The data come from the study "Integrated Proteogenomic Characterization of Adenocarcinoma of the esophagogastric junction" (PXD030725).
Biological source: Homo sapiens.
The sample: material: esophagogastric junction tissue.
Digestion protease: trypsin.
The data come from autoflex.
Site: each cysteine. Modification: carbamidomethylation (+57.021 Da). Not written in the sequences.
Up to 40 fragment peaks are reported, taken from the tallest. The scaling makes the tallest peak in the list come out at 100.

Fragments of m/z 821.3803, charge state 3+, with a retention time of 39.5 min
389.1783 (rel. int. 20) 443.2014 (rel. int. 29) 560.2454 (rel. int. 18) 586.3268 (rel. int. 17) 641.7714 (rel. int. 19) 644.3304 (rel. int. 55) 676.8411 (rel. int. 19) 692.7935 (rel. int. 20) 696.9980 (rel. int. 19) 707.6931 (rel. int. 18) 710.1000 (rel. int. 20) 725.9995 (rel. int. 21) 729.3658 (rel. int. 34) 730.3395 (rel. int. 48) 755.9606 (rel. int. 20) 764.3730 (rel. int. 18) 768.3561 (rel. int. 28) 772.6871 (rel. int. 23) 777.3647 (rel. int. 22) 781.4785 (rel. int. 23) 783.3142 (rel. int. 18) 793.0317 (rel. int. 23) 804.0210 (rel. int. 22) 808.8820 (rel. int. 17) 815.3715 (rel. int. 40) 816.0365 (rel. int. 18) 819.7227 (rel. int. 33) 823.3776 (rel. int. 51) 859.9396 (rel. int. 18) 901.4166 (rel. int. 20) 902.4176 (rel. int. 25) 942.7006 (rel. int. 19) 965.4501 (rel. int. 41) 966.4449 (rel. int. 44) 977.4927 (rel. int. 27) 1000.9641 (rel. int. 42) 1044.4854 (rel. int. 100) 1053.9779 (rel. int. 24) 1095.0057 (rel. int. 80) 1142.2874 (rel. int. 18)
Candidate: SWTSAQNACSEHGATLAVIDSEK
ID confidence: fairly high
Lower-ranked matches: nothing close
Mods: only the fixed ones; Molecular formula: C102H160N30O39S; Monoisotopic mass: 2461.1180 Da; Precursor error: +0.4 ppm; Source protein: Early activation antigen CD69 (CD69, Q07108); Taxon: Homo sapiens
Ion assignments:
389.1783 (rel. int. 20) [unknown] 443.2014 (rel. int. 29) [unknown] 560.2454 (rel. int. 18) [unknown] 586.3268 (rel. int. 17) [unknown] 641.7714 (rel. int. 19) [unknown] 644.3304 (rel. int. 55) [unknown] 676.8411 (rel. int. 19) [y13-NH3++] 692.7935 (rel. int. 20) [unknown] 696.9980 (rel. int. 19) [unknown] 707.6931 (rel. int. 18) [unknown] 710.1000 (rel. int. 20) [unknown] 725.9995 (rel. int. 21) [unknown] 729.3658 (rel. int. 34) [unknown] 730.3395 (rel. int. 48) [y21+++] 755.9606 (rel. int. 20) [unknown] 764.3730 (rel. int. 18) [unknown] 768.3561 (rel. int. 28) [unknown] 772.6871 (rel. int. 23) [unknown] 777.3647 (rel. int. 22) [unknown] 781.4785 (rel. int. 23) [unknown] 783.3142 (rel. int. 18) [unknown] 793.0317 (rel. int. 23) [unknown] 804.0210 (rel. int. 22) [unknown] 808.8820 (rel. int. 17) [y15++] 815.3715 (rel. int. 40) [p-H2O+++] 816.0365 (rel. int. 18) [unknown] 819.7227 (rel. int. 33) [unknown] 823.3776 (rel. int. 51) [unknown] 859.9396 (rel. int. 18) [unknown] 901.4166 (rel. int. 20) [y17++] 902.4176 (rel. int. 25) [unknown] 942.7006 (rel. int. 19) [unknown] 965.4501 (rel. int. 41) [y18++] 966.4449 (rel. int. 44) [unknown] 977.4927 (rel. int. 27) [unknown] 1000.9641 (rel. int. 42) [y19++] 1044.4854 (rel. int. 100) [y20++] 1053.9779 (rel. int. 24) [unknown] 1095.0057 (rel. int. 80) [y21++] 1142.2874 (rel. int. 18) [unknown]